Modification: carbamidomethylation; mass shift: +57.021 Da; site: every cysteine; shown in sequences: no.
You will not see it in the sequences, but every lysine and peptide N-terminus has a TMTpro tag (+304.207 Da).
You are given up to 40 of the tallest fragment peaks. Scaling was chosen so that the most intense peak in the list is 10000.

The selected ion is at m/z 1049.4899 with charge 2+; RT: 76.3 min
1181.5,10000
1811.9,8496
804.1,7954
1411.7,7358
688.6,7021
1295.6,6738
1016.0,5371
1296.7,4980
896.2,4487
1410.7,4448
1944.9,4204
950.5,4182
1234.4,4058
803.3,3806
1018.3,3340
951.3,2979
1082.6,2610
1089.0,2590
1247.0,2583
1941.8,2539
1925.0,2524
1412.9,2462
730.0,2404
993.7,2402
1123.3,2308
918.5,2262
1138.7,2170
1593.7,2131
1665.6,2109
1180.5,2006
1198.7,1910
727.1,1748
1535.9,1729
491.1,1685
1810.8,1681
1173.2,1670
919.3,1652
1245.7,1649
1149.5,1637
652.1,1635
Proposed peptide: EAAQMDMVN(+0.98)DGVEDLR
Assignment confidence: likely
Peaks accounted for: 688.6 y6, 803.3 y7, 918.5 y8, 1593.7 y14, 950.5 b6, 1180.5 b8, 1295.6 b9, 1410.7 b10, 1810.8 b14, 951.3 b6 13C, 1296.7 b9 13C

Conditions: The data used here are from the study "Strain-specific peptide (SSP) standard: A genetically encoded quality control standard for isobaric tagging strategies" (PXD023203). Source organism: Mus musculus. Sample conditions: material: liver; mixed channels: liver from 8 mouse strains (129S1/SvImJ, A/J, C57BL/6J, CAST/EiJ, NOD/ShiLtJ, NZO/HlLtJ, PWK/PhJ, WSB/EiJ). Protease for the digest: trypsin. The peptide ions were fragmented by CID; the mass spectrometer was Orbitrap Eclipse. MS2 resolution: low (0.5 m/z tolerance).